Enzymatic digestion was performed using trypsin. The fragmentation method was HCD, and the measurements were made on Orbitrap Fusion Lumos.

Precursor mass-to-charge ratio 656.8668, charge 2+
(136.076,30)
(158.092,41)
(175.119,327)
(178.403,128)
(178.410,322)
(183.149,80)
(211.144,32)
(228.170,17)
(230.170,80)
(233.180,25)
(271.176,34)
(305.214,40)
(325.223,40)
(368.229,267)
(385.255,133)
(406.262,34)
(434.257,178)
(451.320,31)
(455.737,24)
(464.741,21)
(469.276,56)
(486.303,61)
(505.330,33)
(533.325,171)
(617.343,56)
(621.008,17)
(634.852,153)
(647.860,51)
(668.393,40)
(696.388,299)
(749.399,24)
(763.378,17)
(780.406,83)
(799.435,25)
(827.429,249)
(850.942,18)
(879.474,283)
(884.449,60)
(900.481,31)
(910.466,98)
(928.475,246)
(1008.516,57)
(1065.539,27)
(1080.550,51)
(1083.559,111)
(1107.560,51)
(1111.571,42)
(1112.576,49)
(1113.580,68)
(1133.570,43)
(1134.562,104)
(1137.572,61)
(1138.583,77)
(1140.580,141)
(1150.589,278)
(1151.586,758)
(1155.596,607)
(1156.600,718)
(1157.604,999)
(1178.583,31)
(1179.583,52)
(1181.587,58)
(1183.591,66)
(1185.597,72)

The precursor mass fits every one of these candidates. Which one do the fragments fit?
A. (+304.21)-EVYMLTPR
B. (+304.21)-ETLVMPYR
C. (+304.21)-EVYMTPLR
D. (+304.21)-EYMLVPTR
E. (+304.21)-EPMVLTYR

C - (+304.21)-EVYMTPLR. Match counts for b and y ions: 9 for A, 3 for B, 11 for C, 3 for D and 3 for E.

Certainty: firm
Interpreted peaks: 136.076 [imm. Y], 158.092 [y1-NH3], 175.119 [y1], 271.176 [y2-NH3], 305.214 [whole tag], 368.229 [y3-NH3], 385.255 [y3], 406.262 [a1], 434.257 [b1], 469.276 [y4-NH3], 486.303 [y4], 505.330 [a2], 533.325 [b2], 617.343 [y5], 647.860 [precursor-H2O(2+)], 668.393 [a3], 696.388 [b3], 763.378 [y6-NH3], 780.406 [y6], 799.435 [a4], 827.429 [b4], 879.474 [y7], 900.481 [a5], 910.466 [b5-H2O], 928.475 [b5]